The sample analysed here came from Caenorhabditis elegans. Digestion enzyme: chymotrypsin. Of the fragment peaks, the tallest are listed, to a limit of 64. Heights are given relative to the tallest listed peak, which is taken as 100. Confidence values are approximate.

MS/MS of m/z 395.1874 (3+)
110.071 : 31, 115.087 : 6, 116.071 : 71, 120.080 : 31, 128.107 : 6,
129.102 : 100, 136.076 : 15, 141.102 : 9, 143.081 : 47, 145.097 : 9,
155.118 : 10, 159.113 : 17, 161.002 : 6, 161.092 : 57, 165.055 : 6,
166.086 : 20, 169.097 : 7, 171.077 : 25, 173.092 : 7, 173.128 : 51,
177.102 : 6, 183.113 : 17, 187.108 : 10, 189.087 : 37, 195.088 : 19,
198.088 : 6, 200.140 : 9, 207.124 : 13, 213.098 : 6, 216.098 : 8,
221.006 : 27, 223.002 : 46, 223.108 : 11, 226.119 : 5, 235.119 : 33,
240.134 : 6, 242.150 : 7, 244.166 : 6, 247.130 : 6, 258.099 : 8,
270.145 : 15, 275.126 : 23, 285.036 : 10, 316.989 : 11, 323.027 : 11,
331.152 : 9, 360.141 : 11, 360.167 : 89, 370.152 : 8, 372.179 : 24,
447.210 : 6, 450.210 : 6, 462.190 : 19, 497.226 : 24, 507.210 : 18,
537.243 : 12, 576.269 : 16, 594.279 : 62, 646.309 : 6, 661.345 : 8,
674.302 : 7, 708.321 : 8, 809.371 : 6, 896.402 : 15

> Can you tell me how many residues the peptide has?
11 residues in total.

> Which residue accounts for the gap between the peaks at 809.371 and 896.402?
Delta = 87.031; match: serine (S) (residue mass 87.032).

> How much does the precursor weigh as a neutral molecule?
1182.540 Da, from (m/z − 1.00728) × 3.

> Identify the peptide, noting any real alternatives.
STVSTNPHHGF (confidence 99%)

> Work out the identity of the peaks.
- 166.09: y1
- 223.11: y2
- 360.17: y3
- 497.23: y4
- 594.28: y5
- 708.32: y6
- 809.37: y7
- 896.40: y8
- 189.09: b2
- 171.08: b2-H2O
- 270.15: b3-H2O
- 161.09: a2
- 372.18: int PHH
- 450.21: int TNPH
- 110.07: immonium H
- 120.08: immonium F

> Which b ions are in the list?
b2.

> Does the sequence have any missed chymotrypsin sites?
Count: 0.